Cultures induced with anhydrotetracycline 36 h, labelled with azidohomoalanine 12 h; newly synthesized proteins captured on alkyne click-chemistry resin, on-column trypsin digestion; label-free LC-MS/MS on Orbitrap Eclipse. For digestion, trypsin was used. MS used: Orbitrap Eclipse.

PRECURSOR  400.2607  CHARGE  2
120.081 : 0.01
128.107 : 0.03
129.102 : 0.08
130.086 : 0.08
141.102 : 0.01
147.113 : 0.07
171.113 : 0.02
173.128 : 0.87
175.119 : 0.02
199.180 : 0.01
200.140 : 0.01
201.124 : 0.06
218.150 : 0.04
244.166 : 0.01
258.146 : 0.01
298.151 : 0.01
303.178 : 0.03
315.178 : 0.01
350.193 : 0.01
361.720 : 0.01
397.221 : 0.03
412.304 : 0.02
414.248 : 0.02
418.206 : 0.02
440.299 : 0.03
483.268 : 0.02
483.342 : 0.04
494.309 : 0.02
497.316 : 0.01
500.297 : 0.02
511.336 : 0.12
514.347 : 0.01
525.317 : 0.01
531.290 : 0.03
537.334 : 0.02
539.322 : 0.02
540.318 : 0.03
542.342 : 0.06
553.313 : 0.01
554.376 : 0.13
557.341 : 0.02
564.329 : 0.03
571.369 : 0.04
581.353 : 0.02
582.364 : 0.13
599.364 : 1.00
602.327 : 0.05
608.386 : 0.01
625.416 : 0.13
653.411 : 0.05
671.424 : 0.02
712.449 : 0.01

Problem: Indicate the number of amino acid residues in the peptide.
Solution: 8 residues in total.

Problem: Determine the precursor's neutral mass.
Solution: By the relation M = (m/z − 1.00728) × 2, M is 798.507 Da.

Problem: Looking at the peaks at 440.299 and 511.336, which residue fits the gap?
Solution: That is a gap of 71.037, so it matches alanine (A) (residue mass 71.037).

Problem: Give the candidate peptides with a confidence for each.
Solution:
1) RIGLAAAK [0.90]
2) ARVLAAAK [0.10]
Different peptides fit this precursor.

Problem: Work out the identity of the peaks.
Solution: 625.42 = a7; 511.34 = b5; 129.10 = y1-H2O; 130.09 = y1-NH3; 147.11 = y1; 201.12 = y2-NH3; 653.41 = b7; 483.34 = a5; 218.15 = y2; 440.30 = b4; 494.31 = b5-NH3; 412.30 = a4; 200.14 = y2-H2O
Likely also present: TPALDAGR, 2+, precursor 400.72. Ions: 175.12 = y1; 303.18 = y3; 418.21 = y4; 531.29 = y5; 602.33 = y6